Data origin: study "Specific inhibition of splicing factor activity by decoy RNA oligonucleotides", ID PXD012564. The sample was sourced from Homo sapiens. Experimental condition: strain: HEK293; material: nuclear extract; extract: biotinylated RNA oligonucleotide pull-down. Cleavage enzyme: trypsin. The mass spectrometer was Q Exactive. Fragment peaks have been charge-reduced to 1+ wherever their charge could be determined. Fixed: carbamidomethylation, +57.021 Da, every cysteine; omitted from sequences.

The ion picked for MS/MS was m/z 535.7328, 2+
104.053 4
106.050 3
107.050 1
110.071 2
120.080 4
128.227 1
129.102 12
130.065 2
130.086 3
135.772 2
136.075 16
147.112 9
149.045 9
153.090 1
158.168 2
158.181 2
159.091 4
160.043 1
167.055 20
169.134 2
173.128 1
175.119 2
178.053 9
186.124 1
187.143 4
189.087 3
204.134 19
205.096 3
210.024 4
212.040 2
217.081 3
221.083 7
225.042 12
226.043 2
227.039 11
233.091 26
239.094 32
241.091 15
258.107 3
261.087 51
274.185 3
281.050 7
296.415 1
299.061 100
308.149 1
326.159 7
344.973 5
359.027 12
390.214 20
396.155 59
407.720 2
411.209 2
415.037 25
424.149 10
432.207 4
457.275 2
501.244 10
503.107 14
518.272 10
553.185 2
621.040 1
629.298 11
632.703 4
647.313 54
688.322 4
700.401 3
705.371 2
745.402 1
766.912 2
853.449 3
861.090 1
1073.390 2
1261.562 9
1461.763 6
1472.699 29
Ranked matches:
- N(-nh3)YYEQWGK - 0.75
Measured neutral mass: 1069.451 Da
Fragment ions:
y_1-H2O	129.102
y_1-NH3	130.086
Y immonium	136.075
y_1	147.112
W immonium	159.091
y_2-H2O	186.124
y_2	204.134
a_2	233.091
internal EQ	258.107
b_2	261.087
y_3	390.214
a_3	396.155
b_3	424.149
y_4-NH3	501.244
y_4	518.272
y_5-H2O	629.298
y_5	647.313